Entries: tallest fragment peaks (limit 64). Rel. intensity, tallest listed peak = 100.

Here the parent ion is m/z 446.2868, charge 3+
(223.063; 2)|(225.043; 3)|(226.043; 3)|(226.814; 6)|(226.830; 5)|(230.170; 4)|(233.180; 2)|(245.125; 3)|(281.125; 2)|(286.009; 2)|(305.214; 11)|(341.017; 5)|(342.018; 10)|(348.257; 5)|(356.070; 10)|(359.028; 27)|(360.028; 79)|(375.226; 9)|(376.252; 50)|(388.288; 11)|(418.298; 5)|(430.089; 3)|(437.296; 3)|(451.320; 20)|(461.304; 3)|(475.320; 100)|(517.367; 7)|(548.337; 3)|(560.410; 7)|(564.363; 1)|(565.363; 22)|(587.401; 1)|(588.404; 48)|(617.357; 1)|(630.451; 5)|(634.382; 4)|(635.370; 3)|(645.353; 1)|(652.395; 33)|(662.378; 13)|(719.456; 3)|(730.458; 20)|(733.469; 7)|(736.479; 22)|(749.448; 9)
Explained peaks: y1 +K[+304.2071] 451.32 | y2 +N 565.36 | y3 +S 652.40 | y4 +P 749.45 | y4 2+ 375.23 | b1 +[+304.2071]-A 376.25 | b2 +V 475.32 | b3 +L 588.40 | y2-NH3 548.34 | y3-H2O 634.38 | y3-NH3 635.37 | a1 348.26 | a3 560.41 | whole tag 305.21
Candidates:
- [+304.2071]-AVLPSNK[+304.2071], 0.99
Modified residues: a TMTpro tag on the N-terminus and a TMTpro tag on K7; Formula: C48[13C]14H107N11[15N]4O16; Calculated mass: 1335.8371 Da; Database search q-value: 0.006; Protein match: uroporphyrinogen decarboxylase (hemE, Q6MHT6); Protein positions: 127-133; Precursor neutral mass: 1335.839 Da

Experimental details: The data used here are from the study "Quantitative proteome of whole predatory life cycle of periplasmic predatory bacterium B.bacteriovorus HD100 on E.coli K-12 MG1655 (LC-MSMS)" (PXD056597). The sample is from Bdellovibrio bacteriovorus HD100. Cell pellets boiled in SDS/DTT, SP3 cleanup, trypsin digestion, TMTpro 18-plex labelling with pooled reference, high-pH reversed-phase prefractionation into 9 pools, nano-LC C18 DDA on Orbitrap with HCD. Experimental condition: strain: HD100 and K-12 MG1655; material: cell pellet; genotype: wild type; medium: Ca/HEPES buffer. Proteolysis: trypsin. Instrument | Orbitrap Fusion Lumos.